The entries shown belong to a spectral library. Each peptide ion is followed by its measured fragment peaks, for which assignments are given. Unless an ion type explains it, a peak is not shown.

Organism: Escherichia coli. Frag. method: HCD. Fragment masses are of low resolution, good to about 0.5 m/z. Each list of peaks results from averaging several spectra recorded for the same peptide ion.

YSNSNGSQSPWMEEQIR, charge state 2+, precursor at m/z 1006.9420
223.07 6 a2
288.19 7 y2
416.38 12 y3
545.31 22 y4
549.25 11 b5-NH3
606.32 11 b6-NH3
623.24 6 b6
657.31 6 y5-NH3
674.37 25 y5
675.40 12 y5 13C
693.34 6 b7-NH3
805.53 24 y6
991.44 15 y7
1071.51 9 y8-NH3
1072.52 6 y8-NH3 13C
1088.61 100 y8
1089.62 56 y8 13C
1175.60 63 y9
1176.64 42 y9 13C
1285.58 7 y10-H2O
1303.63 15 y10
1304.65 8 y10 13C
1390.70 20 y11
1391.69 13 y11 13C
1447.71 30 y12
1448.68 23 y12 13C
Match confidence: 0.99